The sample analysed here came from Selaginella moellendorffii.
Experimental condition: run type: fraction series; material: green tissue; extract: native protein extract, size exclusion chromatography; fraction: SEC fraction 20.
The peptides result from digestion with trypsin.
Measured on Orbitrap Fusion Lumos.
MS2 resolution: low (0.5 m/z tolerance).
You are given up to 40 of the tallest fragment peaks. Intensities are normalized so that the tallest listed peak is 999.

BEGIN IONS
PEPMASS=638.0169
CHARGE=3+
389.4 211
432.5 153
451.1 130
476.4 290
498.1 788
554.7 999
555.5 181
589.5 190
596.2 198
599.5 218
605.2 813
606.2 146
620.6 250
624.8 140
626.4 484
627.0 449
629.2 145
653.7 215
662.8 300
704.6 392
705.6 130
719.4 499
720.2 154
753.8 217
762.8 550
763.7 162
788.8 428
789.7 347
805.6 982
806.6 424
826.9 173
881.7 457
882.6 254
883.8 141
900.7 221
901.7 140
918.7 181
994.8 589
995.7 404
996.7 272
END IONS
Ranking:
1. VPVEQVTQLLTDLSAGNK (0.90)
Calculated mass: 1911.0313 Da
Bonds covered: 8 of 17
Source protein: glycine--tRNA ligase (SELMODRAFT_268427, D8SD08)
Protein positions: 634-651
Fragment ions: 554.7 (b10^2+), 805.6 (y8), 605.2 (b11^2+), 498.1 (b9^2+), 994.8 (b9), 762.8 (b14^2+), 719.4 (b13^2+), 881.7 (b8), 806.6 (y8 isotope), 995.7 (b9 isotope), 704.6 (y7), 662.8 (b12^2+), 476.4 (y5), 882.6 (b8 isotope), 900.7 (y9-H2O), 753.8 (b14-H2O^2+ or b7), 653.7 (b12-H2O^2+), 389.4 (y4), 596.2 (b11-H2O^2+), 589.5 (y6), 918.7 (y9), 826.9 (b16^2+), 901.7 (y9-H2O isotope), 451.1 (y9-H2O^2+), 705.6 (y7 isotope)